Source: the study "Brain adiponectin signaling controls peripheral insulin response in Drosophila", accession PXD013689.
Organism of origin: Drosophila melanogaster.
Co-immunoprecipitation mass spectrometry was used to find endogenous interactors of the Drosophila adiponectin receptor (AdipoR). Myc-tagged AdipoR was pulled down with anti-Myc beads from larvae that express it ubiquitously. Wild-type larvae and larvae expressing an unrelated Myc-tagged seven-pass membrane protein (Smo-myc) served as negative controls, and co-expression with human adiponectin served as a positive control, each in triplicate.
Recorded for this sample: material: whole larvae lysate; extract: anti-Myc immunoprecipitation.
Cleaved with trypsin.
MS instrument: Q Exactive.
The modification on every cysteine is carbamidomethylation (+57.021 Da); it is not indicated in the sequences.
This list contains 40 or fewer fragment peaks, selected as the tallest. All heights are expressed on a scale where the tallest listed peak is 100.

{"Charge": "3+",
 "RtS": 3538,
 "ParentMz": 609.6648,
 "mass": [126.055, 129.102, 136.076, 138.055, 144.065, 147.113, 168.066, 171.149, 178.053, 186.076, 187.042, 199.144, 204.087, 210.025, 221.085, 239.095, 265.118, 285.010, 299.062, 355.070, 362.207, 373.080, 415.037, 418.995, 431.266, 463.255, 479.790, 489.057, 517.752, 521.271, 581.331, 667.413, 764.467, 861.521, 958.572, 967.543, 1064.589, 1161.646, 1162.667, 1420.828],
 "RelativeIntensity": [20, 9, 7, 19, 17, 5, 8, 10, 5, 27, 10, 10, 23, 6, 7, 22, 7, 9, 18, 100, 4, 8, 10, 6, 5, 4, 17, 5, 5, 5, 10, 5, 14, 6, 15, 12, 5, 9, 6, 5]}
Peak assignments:
* 147.11 = y1 +K
* 667.41 = y6
* 764.47 = y7 +P
* 861.52 = y8 +P
* 431.27 = y8^2+
* 958.57 = y9 +P
* 479.79 = y9^2+
* 199.14 = b2 +VV
* 362.21 = b3 +Y
* 463.26 = b4 +T
* 129.10 = y1-H2O
* 171.15 = a2
* 138.06 = HexNAc fragment
* 144.07 = HexNAc fragment
* 168.07 = HexNAc-2H2O
* 186.08 = HexNAc-H2O
* 204.09 = HexNAc
* 1420.83 = Y0
* 265.12 = int(YT)
* 136.08 = Y immonium
Leading candidate: VVYTPPPPPPTKK with O-linked sugar of composition HexNAc2 (+406.159 Da); the site is not settled
Confidence: 90%
Neutral mass: 1825.973 Da